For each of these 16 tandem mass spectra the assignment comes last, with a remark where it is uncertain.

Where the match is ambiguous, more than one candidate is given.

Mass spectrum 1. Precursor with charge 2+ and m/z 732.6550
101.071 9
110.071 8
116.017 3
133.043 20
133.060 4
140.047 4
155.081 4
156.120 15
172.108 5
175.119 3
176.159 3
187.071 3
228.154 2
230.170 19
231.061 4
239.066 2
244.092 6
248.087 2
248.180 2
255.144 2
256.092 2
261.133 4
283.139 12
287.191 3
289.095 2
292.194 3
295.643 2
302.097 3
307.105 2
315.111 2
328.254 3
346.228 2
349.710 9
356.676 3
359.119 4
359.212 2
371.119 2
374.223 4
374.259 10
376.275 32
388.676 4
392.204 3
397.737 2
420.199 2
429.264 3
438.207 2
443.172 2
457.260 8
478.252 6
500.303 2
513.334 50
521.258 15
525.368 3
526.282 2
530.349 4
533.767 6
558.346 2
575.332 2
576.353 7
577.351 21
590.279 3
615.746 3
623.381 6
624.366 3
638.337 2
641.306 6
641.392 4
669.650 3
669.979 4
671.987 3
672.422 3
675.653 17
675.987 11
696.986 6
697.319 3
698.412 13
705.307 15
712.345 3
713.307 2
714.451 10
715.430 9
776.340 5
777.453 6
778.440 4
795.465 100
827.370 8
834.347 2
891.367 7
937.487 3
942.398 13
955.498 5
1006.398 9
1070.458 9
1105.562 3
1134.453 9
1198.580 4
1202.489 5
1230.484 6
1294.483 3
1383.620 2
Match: no reliable match

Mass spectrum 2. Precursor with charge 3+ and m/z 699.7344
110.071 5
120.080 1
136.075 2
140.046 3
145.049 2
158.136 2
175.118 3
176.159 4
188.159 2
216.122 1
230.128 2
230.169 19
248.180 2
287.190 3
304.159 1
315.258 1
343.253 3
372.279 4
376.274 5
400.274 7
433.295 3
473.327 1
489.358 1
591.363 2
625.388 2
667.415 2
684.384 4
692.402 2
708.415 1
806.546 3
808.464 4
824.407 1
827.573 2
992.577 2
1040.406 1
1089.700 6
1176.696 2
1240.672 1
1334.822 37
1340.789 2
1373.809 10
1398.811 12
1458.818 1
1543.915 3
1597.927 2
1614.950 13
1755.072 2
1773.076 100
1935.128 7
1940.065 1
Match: no confident match

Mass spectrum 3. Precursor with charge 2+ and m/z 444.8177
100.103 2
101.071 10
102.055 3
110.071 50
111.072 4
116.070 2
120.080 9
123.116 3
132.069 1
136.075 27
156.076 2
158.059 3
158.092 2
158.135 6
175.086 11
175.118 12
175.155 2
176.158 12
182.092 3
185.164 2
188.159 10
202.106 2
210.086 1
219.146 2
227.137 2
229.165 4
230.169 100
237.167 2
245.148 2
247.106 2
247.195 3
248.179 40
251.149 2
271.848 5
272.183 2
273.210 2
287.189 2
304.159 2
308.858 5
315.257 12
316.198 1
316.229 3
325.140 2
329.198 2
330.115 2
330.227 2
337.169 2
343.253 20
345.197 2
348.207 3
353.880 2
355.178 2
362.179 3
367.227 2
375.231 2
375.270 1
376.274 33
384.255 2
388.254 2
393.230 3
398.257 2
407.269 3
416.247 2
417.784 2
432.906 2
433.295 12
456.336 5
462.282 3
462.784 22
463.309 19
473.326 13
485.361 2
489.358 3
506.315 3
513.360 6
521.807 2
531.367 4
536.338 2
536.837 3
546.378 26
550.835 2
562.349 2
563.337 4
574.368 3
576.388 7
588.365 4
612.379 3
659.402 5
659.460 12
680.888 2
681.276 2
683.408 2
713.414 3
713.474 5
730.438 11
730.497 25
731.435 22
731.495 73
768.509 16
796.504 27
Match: none found

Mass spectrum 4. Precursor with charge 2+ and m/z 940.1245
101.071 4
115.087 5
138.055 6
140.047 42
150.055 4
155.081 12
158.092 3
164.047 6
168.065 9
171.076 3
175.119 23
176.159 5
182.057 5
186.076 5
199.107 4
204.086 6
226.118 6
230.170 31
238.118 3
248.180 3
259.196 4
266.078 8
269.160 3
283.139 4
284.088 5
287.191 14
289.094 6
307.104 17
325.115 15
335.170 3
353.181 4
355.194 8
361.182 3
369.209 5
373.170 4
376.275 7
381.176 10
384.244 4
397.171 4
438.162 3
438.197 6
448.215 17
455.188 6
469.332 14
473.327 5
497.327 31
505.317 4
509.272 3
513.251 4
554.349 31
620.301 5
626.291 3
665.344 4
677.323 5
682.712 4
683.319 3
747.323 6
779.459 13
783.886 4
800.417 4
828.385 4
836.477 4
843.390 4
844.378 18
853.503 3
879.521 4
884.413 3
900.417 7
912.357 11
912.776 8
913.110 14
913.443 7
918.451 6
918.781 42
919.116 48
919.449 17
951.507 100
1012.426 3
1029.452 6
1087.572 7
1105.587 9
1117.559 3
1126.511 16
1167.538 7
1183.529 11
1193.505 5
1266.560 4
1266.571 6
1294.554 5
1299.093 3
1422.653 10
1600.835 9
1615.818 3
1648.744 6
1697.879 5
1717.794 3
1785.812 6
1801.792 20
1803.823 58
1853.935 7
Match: unknown

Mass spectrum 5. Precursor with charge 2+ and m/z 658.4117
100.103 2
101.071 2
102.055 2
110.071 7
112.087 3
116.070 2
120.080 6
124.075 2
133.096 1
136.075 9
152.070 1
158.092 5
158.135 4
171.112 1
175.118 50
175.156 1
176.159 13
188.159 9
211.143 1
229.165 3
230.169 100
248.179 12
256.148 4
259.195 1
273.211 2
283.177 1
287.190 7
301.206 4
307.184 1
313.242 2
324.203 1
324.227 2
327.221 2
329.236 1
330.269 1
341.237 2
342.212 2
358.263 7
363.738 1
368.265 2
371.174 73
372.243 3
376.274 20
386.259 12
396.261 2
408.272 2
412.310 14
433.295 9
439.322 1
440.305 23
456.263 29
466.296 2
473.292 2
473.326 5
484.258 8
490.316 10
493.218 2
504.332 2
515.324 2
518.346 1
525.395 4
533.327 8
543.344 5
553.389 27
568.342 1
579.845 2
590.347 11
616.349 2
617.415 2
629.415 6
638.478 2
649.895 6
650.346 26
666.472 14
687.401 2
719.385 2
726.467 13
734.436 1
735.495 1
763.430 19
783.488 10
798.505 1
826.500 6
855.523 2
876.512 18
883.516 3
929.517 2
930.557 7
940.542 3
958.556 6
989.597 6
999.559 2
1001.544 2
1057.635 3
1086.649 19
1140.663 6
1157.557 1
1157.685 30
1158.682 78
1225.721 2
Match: (+229.16)-GVFGPPVGK(+229.16)
Confidence: high, 90%
Calculated monoisotopic mass: 1314.8066 Da
Taxon: Nematostella vectensis
Peak annotations: y(1) 376.274 | y(2) 433.295 | y(4) 629.415 | y(5) 726.467 | y(5)++ 363.738 | y(6) 783.488 | y(7) 930.557 | b(1) 287.190 | b(2) 386.259 | b(3) 533.327 | b(4) 590.347 | b(5) 687.401 | b(7) 883.516 | b(8) 940.542 | a(1) 259.195 | a(2) 358.263 | a(7) 855.523 | prec-NH3++ 649.895 | immonium F 120.080 | tag ion 230.169

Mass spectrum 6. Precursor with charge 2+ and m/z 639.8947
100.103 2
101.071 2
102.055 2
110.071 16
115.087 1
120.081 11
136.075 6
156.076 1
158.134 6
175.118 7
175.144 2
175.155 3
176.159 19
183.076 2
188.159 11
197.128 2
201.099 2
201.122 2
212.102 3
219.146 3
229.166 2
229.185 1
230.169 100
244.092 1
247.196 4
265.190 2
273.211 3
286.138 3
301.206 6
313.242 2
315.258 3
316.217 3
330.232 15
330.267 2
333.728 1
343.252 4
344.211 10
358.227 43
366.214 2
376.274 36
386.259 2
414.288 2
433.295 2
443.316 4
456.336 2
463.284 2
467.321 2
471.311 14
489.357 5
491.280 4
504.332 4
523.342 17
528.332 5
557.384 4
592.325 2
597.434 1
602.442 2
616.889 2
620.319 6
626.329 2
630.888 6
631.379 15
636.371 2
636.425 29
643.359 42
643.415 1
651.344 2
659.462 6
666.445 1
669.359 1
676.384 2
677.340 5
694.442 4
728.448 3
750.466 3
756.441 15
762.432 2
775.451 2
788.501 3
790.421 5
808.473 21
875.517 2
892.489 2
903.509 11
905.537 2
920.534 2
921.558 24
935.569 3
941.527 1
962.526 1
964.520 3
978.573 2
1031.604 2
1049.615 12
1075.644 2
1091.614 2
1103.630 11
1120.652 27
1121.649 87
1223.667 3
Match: (+229.16)-QLGDIFK(+229.16)
Confidence: moderate, 75%
Peak annotations: y(1) 376.274 | y(2) 523.342 | y(3) 636.425 | y(5) 808.473 | y(6) 921.558 | b(1) 358.227 | b(2) 471.311 | b(3) 528.332 | b(4) 643.359 | b(5) 756.441 | b(6) 903.509 | b(4)-NH3 626.329 | a(1) 330.232 | a(2) 443.316 | a(5) 728.448 | a(6) 875.517 | prec-H2O++ 630.888 | prec-NH3++ 631.379 | internal LGD 286.138 | immonium Q 101.071 | immonium F 120.081 | tag ion 230.169

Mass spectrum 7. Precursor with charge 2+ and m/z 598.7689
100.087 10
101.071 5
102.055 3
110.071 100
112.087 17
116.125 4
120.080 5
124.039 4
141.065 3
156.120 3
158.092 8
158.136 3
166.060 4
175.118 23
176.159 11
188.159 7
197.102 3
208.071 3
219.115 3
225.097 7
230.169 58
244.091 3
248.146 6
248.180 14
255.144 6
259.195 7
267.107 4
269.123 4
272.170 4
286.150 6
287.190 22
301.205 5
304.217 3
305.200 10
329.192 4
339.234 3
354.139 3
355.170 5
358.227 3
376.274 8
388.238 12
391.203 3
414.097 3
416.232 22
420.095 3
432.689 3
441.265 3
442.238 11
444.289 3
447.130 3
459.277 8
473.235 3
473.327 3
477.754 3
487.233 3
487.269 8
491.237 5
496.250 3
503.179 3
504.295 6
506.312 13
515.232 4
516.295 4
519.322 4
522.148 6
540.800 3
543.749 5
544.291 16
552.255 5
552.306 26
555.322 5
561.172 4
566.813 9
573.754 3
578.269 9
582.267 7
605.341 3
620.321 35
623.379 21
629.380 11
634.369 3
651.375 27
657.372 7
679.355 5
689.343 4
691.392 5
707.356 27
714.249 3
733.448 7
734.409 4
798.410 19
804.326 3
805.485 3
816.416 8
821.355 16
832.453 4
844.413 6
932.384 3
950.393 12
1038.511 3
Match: no peptide assigned

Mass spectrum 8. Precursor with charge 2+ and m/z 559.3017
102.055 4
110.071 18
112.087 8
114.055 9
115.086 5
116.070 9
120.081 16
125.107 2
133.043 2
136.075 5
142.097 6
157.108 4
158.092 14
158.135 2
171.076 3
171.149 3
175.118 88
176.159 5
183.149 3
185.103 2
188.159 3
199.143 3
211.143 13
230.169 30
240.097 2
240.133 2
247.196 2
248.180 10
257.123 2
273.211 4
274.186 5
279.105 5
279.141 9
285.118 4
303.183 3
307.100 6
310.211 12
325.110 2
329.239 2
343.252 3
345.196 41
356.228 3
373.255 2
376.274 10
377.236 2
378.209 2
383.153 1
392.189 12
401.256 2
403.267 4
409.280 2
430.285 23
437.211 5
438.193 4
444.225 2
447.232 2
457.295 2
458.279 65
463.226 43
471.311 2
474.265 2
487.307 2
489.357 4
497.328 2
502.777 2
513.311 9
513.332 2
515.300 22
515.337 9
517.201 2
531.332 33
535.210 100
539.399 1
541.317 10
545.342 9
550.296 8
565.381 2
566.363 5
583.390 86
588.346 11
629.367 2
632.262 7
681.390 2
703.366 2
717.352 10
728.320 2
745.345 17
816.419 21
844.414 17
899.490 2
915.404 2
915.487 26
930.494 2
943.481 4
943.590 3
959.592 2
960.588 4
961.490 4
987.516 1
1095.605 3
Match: no reliable match

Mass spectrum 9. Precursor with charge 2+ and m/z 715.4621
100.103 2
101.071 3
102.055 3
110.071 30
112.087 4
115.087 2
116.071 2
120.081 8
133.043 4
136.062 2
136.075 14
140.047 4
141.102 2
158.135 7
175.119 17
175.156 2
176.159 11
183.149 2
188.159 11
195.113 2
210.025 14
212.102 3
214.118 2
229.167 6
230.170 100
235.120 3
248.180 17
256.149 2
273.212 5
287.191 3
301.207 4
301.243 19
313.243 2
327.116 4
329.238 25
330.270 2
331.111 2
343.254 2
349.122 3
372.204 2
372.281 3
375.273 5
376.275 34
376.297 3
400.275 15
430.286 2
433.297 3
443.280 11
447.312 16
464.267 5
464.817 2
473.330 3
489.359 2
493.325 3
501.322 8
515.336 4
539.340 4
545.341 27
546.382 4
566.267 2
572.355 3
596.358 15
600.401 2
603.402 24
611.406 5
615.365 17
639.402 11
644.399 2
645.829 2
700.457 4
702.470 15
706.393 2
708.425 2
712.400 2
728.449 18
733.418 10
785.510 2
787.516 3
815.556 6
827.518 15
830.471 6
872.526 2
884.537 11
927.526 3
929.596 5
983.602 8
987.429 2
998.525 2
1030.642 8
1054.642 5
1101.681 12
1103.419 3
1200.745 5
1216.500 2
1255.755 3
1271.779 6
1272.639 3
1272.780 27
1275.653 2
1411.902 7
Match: (+229.16)-GLTNLVARK(+229.16)
Confidence: moderate, 80%
Peak annotations: y(1) 376.275 | y(5) 815.556 | b(1) 287.191 | b(2) 400.275 | b(3) 501.322 | b(4) 615.365 | b(5) 728.449 | b(6) 827.518 | a(2) 372.281 | a(3) 473.330 | a(5) 700.457 | immonium R-NH3 112.087 | tag ion 230.170

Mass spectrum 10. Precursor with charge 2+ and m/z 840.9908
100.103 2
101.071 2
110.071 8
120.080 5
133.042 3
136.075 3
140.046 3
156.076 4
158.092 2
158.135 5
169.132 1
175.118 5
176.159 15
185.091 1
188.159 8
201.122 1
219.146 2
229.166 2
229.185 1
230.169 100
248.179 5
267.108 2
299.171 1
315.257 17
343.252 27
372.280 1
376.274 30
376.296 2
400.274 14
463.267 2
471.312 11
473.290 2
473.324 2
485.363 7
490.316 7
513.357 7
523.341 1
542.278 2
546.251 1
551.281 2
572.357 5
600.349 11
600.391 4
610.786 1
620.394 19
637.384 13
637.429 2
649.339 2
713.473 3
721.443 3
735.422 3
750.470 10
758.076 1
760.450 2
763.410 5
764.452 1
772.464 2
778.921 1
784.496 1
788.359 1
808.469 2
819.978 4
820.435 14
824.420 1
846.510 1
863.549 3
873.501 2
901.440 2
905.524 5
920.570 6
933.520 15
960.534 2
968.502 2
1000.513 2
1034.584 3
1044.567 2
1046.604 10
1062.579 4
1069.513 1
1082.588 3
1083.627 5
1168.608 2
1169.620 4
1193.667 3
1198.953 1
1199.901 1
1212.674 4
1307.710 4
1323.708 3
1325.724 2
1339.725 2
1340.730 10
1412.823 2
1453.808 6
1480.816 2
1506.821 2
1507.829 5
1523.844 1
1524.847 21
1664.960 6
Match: (+229.16)-LGISLC(+57.02)STPFK(+229.16)
Confidence: very high, 99%
Calculated monoisotopic mass: 1679.9686 Da
Taxon: Nematostella vectensis
Peak annotations: y(1) 376.274 | y(2) 523.341 | y(3) 620.394 | y(4) 721.443 | y(5) 808.469 | y(6) 968.502 | y(8) 1168.608 | b(1) 343.252 | b(2) 400.274 | b(3) 513.357 | b(4) 600.391 | b(5) 713.473 | b(6) 873.501 | b(7) 960.534 | a(1) 315.257 | a(2) 372.280 | a(3) 485.363 | immonium F 120.080 | immonium C(cam) 133.042 | tag ion 230.169

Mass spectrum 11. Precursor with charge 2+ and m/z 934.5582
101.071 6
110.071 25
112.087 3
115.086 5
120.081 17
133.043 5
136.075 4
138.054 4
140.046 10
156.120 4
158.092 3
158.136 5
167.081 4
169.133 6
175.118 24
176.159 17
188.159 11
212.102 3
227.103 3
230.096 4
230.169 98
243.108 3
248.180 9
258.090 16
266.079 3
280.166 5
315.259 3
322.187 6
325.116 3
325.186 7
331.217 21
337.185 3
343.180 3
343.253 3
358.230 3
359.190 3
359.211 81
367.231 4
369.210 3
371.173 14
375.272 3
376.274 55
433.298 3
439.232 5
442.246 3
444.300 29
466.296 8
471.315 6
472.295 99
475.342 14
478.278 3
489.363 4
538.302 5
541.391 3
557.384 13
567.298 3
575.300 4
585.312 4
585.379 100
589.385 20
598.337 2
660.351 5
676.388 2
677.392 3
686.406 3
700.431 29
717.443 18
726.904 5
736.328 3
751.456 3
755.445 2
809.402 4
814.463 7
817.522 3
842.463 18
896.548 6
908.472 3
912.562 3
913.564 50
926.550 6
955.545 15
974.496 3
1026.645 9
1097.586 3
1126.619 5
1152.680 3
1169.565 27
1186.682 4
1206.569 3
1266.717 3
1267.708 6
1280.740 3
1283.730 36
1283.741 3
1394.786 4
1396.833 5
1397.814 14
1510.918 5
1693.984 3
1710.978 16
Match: (+229.16)-EILPC(+57.02)LPVQNVK(+229.16)
Confidence: very high, 99%
Calculated monoisotopic mass: 1867.1007 Da
Taxon: Nematostella vectensis
Peak annotations: y(1) 376.274 | y(2) 475.342 | y(3) 589.385 | y(4) 717.443 | y(6) 913.564 | y(7) 1026.645 | y(8) 1186.682 | y(9) 1283.730 | y(11)++ 755.445 | b(1) 359.211 | b(2) 472.295 | b(3) 585.379 | b(5) 842.463 | b(6) 955.545 | a(1) 331.217 | a(2) 444.300 | a(3) 557.384 | a(5) 814.463 | internal PC(+57.02)-CO 230.096 | internal QN 243.108 | internal PC(+57.02) 258.090 | internal PVQ 325.186 | internal LPC(+57.02) 371.173 | internal PVQN 439.232 | internal PC(+57.02)LPV 567.298 | immonium Q 101.071 | immonium C(cam) 133.043 | tag ion 230.169

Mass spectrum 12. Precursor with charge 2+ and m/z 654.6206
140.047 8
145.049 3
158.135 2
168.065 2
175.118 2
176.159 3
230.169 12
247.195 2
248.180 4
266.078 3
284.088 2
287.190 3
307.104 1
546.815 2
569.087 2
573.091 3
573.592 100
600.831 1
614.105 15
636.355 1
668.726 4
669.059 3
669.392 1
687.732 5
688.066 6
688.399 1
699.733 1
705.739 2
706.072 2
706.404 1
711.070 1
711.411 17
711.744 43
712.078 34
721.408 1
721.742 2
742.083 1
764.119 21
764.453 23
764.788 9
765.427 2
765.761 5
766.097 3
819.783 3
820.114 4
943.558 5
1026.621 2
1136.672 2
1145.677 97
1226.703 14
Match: unassigned

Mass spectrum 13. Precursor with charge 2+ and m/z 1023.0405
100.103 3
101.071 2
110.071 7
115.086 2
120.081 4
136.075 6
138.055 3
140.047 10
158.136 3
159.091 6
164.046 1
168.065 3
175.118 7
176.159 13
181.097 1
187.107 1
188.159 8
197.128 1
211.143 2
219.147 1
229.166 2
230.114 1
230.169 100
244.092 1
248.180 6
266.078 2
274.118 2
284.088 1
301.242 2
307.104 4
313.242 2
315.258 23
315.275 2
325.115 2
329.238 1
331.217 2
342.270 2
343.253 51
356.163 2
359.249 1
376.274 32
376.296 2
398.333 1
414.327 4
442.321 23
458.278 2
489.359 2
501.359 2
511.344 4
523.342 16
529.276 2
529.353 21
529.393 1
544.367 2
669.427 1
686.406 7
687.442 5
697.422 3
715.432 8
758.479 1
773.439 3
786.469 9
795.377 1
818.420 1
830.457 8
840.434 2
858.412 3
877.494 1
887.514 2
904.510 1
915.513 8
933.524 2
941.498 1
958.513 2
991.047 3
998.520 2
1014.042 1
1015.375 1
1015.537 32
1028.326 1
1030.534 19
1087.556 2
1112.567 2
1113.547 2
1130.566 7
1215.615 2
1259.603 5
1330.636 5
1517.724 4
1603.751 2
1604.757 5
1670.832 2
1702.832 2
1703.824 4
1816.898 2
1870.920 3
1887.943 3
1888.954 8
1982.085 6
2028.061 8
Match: unassigned

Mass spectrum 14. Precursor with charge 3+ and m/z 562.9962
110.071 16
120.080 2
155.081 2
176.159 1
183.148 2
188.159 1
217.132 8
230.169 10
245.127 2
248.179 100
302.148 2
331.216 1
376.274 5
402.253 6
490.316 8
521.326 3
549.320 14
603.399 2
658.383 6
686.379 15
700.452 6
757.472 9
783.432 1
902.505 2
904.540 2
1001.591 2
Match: (+229.16)-TAFHPFGPINK(+229.16)
Confidence: very high, 99%
Calculated monoisotopic mass: 1685.9659 Da
Taxon: Nematostella vectensis
Peak annotations: y(1) 376.274 | y(2) 490.316 | y(3) 603.399 | y(4) 700.452 | y(5) 757.472 | y(6) 904.540 | y(7) 1001.591 | b(1) 331.216 | b(2) 402.253 | b(3) 549.320 | b(4) 686.379 | b(5) 783.432 | a(3) 521.326 | a(4) 658.383 | internal GP 155.081 | internal PF-CO 217.132 | internal PF 245.127 | internal PFG 302.148 | immonium H 110.071 | immonium F 120.080 | tag ion 230.169

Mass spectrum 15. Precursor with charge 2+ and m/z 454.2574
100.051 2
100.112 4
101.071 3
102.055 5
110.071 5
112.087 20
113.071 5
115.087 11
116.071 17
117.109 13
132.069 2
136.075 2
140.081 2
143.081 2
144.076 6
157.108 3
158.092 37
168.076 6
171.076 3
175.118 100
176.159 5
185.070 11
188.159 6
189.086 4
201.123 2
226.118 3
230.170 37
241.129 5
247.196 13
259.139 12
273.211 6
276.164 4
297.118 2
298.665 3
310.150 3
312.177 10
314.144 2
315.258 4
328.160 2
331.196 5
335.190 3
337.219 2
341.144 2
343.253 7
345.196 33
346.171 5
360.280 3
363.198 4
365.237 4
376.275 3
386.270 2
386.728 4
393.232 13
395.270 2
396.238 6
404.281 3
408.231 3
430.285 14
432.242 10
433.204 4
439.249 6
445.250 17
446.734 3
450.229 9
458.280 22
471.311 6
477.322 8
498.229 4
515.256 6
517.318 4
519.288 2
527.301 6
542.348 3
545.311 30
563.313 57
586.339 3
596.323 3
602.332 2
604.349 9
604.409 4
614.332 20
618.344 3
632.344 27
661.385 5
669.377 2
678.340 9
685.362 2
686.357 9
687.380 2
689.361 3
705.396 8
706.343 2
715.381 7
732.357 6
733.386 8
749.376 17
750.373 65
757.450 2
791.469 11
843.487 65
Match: none found

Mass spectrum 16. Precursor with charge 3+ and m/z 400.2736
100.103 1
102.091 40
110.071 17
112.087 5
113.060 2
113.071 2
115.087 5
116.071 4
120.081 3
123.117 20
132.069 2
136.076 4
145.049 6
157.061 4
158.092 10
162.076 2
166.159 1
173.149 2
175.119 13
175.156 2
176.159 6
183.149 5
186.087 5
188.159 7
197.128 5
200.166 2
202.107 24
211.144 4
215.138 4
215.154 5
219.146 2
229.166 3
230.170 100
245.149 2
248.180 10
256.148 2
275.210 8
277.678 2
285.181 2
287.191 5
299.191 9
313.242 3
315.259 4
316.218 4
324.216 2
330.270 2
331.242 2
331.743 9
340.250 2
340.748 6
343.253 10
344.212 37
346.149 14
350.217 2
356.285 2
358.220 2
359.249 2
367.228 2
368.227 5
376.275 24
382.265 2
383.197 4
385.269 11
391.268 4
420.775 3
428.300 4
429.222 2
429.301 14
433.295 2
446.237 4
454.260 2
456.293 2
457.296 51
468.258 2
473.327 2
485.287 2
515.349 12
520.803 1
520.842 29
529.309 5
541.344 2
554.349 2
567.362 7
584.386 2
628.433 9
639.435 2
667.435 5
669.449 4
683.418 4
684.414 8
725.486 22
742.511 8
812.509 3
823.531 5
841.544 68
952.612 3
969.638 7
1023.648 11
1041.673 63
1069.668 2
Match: no peptide assigned

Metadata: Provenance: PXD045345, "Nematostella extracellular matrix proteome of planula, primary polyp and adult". The sample comes from Nematostella vectensis. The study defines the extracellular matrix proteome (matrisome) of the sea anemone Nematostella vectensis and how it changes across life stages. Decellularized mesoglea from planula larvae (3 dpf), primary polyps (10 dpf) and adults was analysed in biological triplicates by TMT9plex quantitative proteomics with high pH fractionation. Protease used: trypsin. Spectrometer: Q Exactive.